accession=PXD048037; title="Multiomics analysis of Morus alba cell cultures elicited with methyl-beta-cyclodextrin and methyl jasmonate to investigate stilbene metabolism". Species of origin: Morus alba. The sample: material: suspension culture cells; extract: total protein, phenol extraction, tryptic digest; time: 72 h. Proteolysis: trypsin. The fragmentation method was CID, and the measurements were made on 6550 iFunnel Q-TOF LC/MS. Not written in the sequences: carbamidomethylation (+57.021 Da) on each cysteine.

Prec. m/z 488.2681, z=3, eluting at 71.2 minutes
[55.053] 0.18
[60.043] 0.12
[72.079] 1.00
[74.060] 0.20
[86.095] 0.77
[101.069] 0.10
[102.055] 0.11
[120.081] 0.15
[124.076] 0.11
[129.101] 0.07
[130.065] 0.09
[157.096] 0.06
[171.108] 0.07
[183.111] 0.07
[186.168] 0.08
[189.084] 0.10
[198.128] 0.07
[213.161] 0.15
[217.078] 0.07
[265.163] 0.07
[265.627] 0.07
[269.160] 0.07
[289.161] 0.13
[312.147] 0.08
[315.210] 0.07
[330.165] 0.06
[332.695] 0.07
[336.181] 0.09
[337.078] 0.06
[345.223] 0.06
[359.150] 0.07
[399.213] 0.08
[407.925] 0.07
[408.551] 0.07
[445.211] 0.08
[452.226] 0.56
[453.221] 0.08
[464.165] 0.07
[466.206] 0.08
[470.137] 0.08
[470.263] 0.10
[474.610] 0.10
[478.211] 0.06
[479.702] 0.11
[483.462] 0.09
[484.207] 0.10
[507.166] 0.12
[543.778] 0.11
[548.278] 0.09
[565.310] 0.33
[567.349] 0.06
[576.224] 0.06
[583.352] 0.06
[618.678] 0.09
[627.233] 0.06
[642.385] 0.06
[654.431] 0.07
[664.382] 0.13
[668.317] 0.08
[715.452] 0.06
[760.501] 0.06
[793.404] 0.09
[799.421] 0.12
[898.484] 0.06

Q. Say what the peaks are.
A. 289.161 y2 +NR | 452.226 y3 +Y | 565.310 y4 +I | 664.382 y5 +V | 332.695 y5 2+ | 470.263 b5 | 583.352 b6 +I | 799.421 b8 +SE | 898.484 b9 +V | 548.278 y4-NH3 | 213.161 internal-IV | 330.165 internal-EIS | 60.043 immonium S | 72.079 immonium V | 86.095 immonium L/I | 102.055 immonium E

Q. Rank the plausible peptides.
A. AGIVEISEVIYNR, 99%